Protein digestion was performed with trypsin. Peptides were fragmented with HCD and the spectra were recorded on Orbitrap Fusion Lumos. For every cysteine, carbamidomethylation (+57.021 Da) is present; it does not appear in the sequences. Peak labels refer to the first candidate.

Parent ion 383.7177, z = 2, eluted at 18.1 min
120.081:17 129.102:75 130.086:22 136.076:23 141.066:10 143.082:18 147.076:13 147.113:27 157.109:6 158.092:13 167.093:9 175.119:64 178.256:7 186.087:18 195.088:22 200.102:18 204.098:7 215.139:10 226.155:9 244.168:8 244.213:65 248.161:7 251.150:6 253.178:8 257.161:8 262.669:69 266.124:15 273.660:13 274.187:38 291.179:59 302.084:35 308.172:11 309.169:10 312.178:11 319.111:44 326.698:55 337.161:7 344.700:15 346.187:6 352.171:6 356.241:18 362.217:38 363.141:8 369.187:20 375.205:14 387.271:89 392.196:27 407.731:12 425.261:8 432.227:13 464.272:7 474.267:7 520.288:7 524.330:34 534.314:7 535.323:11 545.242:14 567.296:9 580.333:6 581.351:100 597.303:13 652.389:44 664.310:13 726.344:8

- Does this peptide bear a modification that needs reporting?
  Yes, this peptide has carbamylation on the N-terminus.

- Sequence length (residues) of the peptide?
  It has 7 residues.

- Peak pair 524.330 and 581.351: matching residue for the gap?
  The observed gap, 57.021, agrees with the residue mass of glycine (G), 57.021.

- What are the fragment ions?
  - 157.109: y1-H2O
- 158.092: a2
- 167.093: GH-CO internal
- 175.119: y1
- 186.087: b2
- 195.088: GH internal
- 251.150: HL internal
- 257.161: y2-NH3
- 262.669: y4++
- 266.124: AGH internal
- 274.187: y2
- 291.179: y5++
- 308.172: GHL internal
- 326.698: y6++
- 375.205: prec-NH3++
- 387.271: y3
- 524.330: y4
- 581.351: y5
- 652.389: y6

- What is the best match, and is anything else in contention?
  1. (carb)-AAGHLVR (90%)

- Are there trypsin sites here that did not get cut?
  No.

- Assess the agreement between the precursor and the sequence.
  Expected m/z 383.7196; deviation -4.9 ppm.